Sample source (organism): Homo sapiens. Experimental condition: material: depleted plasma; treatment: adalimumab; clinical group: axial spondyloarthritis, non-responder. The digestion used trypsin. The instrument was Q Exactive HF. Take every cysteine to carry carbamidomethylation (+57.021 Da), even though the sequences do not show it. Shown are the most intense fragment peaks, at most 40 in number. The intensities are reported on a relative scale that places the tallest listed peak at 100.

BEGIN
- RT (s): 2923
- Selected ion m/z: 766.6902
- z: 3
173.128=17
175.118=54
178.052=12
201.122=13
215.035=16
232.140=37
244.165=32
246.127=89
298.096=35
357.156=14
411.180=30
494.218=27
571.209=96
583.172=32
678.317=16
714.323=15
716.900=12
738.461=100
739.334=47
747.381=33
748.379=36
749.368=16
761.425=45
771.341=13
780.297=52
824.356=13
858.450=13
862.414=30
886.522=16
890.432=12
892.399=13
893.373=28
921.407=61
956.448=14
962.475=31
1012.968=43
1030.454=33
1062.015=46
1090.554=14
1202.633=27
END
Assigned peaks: y1 +R 175.118 | y2 +G 232.140 | y7 780.297 | y8 +I 893.373 | y12(2+) 714.323 | y17(2+) 1012.968 | a2 246.127
Candidates:
#1 CLNNQQLHFLHIGSCQ[Deamidated]DGR: high, 85%
Elemental formula: C95H148N32O31S2; Calculated mass: 2297.0430 Da; Mass error: +2.5 ppm; Matched intensity: 25%; Bond coverage: 6 of 18; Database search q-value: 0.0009; From protein: Complement component C6 (C6, P13671); Measured neutral mass: 2297.049 Da